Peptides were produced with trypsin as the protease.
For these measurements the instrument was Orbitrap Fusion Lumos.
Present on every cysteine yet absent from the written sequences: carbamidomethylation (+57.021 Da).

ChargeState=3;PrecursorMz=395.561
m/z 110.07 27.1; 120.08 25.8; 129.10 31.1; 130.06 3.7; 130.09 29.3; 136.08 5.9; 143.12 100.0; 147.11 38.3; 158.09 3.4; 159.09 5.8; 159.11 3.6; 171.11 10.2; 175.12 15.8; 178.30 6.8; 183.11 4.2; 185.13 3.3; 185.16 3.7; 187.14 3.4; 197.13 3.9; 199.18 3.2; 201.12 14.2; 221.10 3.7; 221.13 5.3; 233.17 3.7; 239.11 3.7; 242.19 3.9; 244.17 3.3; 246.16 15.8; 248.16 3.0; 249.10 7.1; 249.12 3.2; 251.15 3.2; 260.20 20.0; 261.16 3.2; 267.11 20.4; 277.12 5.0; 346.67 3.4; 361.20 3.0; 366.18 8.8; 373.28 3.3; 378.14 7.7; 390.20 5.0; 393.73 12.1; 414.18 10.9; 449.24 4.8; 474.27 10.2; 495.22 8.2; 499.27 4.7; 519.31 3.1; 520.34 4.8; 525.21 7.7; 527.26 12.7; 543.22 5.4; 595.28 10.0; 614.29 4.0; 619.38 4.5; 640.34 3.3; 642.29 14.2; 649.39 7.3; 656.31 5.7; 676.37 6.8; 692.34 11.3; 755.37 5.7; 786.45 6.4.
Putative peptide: GIVEHEFIIK (near certain)
Calculated monoisotopic mass: 1183.6601 Da; Residues whose order the peaks leave open: G1-I2, V3-E4
Annotated peaks: Imm-H 110.07; Imm-F 120.08; y1-H2O 129.10; y1-NH3 130.09; a2 143.12; y1 147.11; b2 171.11; y3^2+ 187.14; FI-CO internal 233.17; EH-CO internal 239.11; a3 242.19; EH-H2O internal 249.10; EF-CO internal 249.12; y2 260.20; FI internal 261.16; EH internal 267.11; EF internal 277.12; VEH internal 366.18; y3 373.28; EFI internal 390.20; y6^2+ 393.73; HEF internal 414.18; y7-H2O^2+ 449.24; VEHE internal 495.22; y8-NH3^2+ 499.27; y4 520.34; HEFI internal 527.26; EHEF internal 543.22; y5 649.39; y6 786.45